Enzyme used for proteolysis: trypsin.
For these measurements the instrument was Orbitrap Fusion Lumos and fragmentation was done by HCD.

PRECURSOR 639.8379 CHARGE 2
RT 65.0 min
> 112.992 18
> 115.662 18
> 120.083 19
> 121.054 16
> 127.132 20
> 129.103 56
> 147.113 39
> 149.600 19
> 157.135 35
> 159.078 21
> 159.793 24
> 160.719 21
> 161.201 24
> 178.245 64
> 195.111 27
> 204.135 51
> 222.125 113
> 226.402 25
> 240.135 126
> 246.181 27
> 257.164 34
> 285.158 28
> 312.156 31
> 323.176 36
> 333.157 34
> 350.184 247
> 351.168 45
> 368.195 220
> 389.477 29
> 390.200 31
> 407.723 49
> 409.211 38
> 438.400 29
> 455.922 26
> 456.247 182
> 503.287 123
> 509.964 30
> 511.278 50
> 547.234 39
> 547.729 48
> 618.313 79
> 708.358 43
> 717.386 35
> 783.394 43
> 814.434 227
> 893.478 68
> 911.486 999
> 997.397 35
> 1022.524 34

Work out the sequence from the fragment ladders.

Charge 2+ and m/z 639.8379 put the neutral mass of the precursor at 1277.661 Da.

y series from the C-terminal end, starting value H2O + H+ (19.018):
y1 147.113: +128.095 = K
y2 204.135: +57.022 = G
y? 390.200: +186.065 = possibly W, or A + D, or E + G (order not shown)
y? 503.287: +113.087 = L/I
y? 618.313: +115.026 = D
y? 717.386: +99.073 = V
y? 814.434: +97.048 = P
y? 911.486: +97.052 = P
Intact peptide (MH+) less the final y ion: 367.18 = a gap, left open

b-ion ladder, read starting at the N-terminus, from a single proton (1.007):
b? 240.135: +239.128 = a gap, left open
b? 368.195: +128.060 = Q

Partial sequence: [239.128 Da]QPPVDL[186.065 Da]GK. L = Leu or Ile.

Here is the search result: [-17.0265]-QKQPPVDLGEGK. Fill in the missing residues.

- [-17.0265]-QK: calculated 239.127, observed 239.128
- GE: calculated 186.064, observed 186.065
Its calculated mass is 1277.662 Da, and the precursor gives 1277.661.

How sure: confident
Identified fragments: 147.113 = y1 +K; 204.135 = y2 +G; 390.200 = y4 +GE; 503.287 = y5 +L; 618.313 = y6 +D; 717.386 = y7 +V; 814.434 = y8 +P; 407.723 = y8++; 911.486 = y9 +P; 456.247 = y9++; 240.135 = b2 +[-17.0265]-QK; 368.195 = b3 +Q; 129.103 = y1-H2O; 893.478 = y9-H2O; 1022.524 = y10-NH3; 222.125 = b2-H2O; 350.184 = b3-H2O; 351.168 = b3-NH3; 257.164 = int(KQ); 312.156 = int(PVD); 323.176 = int(QPP); 409.211 = int(PPVD)